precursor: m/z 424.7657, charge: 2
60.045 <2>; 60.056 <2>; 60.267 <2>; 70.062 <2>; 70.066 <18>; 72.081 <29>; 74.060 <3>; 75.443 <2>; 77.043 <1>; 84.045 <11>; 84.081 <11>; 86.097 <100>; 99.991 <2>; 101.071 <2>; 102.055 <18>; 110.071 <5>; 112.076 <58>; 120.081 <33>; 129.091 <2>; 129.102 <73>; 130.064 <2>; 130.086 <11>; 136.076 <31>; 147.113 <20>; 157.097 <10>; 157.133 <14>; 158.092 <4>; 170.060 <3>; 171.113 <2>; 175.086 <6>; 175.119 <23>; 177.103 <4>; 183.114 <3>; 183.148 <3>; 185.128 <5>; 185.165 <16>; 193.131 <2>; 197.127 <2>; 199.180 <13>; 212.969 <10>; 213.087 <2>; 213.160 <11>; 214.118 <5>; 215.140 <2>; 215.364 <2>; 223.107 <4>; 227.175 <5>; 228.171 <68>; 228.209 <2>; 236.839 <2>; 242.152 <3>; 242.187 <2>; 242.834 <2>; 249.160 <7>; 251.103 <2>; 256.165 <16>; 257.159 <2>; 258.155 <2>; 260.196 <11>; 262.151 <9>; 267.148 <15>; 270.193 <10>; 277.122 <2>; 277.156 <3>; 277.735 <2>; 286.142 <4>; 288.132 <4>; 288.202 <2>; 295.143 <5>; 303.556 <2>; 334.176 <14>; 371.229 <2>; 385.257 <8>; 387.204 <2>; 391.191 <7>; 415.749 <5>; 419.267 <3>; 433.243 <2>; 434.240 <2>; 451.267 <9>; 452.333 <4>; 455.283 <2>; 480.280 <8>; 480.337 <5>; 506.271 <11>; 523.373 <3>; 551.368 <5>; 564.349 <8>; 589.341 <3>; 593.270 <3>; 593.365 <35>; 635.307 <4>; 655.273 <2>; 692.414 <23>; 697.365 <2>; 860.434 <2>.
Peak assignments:
147.113,y1+ +K
260.196,y2+ +I
480.280,y4+ +GY
593.365,y5+ +L
256.165,b2+ +K(+27.99)V
130.086,y1-NH3+
242.187,y2-H2O+
129.102,a1+
228.171,a2+
171.113,internal LG
185.165,internal VL-CO
213.160,internal VL
249.160,internal YI-CO
277.156,internal YI
334.176,internal LGY
433.243,internal VLGY
72.081,V immonium
84.081,K-NH3 immonium
86.097,L/I immonium
136.076,Y immonium
Suggested sequence: K(+27.99)VLGYIK (prob. 45%)
Precursor neutral mass: 847.517 Da

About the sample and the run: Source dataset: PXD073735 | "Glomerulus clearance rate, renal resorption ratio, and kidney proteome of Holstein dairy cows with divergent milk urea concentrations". Species: Bos taurus. Sample conditions: strain: German Holstein; material: kidney cortex and medulla; medium: total mixed ration, 15% crude protein. Protease: trypsin. Instrument of acquisition: Q Exactive HF.